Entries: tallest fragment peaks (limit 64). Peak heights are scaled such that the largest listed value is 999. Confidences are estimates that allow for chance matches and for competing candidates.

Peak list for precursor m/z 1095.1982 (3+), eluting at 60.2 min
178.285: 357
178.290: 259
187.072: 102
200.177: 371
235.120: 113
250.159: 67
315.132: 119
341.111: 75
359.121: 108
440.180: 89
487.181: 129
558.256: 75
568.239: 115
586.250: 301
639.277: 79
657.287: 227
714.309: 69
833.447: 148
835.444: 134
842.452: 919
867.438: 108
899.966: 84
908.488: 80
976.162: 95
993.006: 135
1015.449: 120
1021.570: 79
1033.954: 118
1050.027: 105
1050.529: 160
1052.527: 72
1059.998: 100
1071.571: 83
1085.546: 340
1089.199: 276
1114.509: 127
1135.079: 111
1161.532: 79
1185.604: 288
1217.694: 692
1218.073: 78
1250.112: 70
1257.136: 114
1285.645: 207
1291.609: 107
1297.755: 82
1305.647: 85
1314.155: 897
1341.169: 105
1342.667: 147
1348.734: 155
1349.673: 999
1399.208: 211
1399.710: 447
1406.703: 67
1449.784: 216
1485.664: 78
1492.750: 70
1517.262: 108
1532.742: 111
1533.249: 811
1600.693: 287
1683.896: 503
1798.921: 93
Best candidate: GDGEQVAGGE[Methyl]TVANWDPHTMPVITE[Methyl]VSGFVR, probability 0.85
Modifications: methylation on E10 and methylation on E25
Theoretical neutral mass: 3282.5615 Da
Precursor mass error: +3.4 ppm
Matched intensity: 73%
Backbone bonds with an ion: 18 of 30
Peak identities: {"y8": 908.488, "y9": 1021.570, "y11": 1217.694, "y12": 1348.734, "y13": 1449.784, "y15": 1683.896, "y15 2+": 842.452, "y16": 1798.921, "y16 2+": 899.966, "y17 2+": 993.006, "y18 2+": 1050.027, "y19 2+": 1085.546, "y20 2+": 1135.079, "y21 2+": 1185.604, "y22 2+": 1257.136, "y23 2+": 1285.645, "y24 2+": 1314.155, "y25 2+": 1349.673, "y26 2+": 1399.208, "b4": 359.121, "b5": 487.181, "b6": 586.250, "b7": 657.287, "b8": 714.309, "b12": 1114.509, "b15": 1485.664, "b16": 1600.693, "b20 2+": 1033.954, "y15-H2O 2+": 833.447, "y24-NH3 2+": 1305.647, "y25-NH3 2+": 1341.169, "b4-H2O": 341.111, "b6-H2O": 568.239, "b7-H2O": 639.277, "a6": 558.256, "prec-H2O 3+": 1089.199, "internal GE": 187.072, "internal PH": 235.120, "internal GEQ": 315.132, "y18 2+ iso1": 1050.529, "y26 2+ iso1": 1399.710}

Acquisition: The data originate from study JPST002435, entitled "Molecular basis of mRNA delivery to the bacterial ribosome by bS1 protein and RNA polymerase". The material is from Escherichia coli. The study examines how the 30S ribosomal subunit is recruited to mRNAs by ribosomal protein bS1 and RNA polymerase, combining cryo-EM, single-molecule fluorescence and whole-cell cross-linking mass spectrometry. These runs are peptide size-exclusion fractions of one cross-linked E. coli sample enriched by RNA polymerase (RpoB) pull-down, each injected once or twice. Experimental condition: fraction: peptide SEC fraction 6. Digestion of the proteins employed trypsin. Run on Orbitrap Fusion Lumos, fragmented with HCD.